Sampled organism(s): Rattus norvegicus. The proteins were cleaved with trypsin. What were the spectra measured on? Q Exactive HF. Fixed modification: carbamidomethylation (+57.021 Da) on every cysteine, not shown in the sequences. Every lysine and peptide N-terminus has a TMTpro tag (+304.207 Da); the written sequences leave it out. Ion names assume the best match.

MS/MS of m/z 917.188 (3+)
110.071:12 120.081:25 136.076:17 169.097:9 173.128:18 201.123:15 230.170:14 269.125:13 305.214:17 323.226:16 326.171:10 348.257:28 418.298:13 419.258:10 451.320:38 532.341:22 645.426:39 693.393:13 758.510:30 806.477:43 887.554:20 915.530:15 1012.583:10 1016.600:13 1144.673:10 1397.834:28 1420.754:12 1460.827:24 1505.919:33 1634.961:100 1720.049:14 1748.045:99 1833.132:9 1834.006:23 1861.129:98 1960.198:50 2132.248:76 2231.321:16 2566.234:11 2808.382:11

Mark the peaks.
1634.961 is b(9); 1748.045 is b(10); 1861.129 is b(11); 2132.248 is b(14); 1960.198 is b(12); 645.426 is b(3); 1505.919 is b(8); 758.510 is b(4); 532.341 is b(2); 887.554 is b(5); 173.128 is int(TV-CO); 305.214 is intact tag; 2231.321 is b(15); 201.123 is int(TV); 1720.049 is a(10); 1016.600 is b(6); 1144.673 is b(16)++; 419.258 is b(1); 1833.132 is a(11)

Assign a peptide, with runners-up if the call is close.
{"NIILEEGKEILVGDVGQTVD": "99%"}